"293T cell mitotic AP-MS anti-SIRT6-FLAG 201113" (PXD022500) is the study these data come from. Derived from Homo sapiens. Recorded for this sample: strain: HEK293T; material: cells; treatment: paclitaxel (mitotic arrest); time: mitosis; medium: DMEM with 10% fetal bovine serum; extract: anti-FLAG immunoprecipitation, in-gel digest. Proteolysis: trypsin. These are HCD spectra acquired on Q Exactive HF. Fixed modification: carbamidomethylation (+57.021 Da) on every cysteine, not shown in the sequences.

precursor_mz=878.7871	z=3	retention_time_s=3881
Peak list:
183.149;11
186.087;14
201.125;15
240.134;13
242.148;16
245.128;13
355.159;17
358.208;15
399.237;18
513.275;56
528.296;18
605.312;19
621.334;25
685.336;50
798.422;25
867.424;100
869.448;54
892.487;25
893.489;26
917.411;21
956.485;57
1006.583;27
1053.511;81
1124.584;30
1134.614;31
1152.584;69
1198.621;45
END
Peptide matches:
* RLENPQEWVGQVEISALSLM[+15.9949]YR [99%]
Mods: oxidation on M20
Chemical formula: C116H184N32O36S
Error: +4.7 ppm
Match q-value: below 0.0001
Protein match: OTU domain-containing protein 4 (OTUD4, Q01804)
Position in protein: 93-114
Stretches of unproven order: R1-E3, P5-E7, Q11-V12, E13-I14, S18-R22
Peak labels:
867.424 → b7
1053.511 → b8
1152.584 → b9
956.485 → y8
513.275 → b4
869.448 → y7
685.336 → y5
1198.621 → y10
1134.614 → y10-CH4SO
1124.584 → a9
893.489 → y8-CH4SO M+1
892.487 → y8-CH4SO
621.334 → y5-CH4SO
798.422 → y6
605.312 → b10^2
399.237 → b3
201.125 → int. IS
186.087 → int. GQ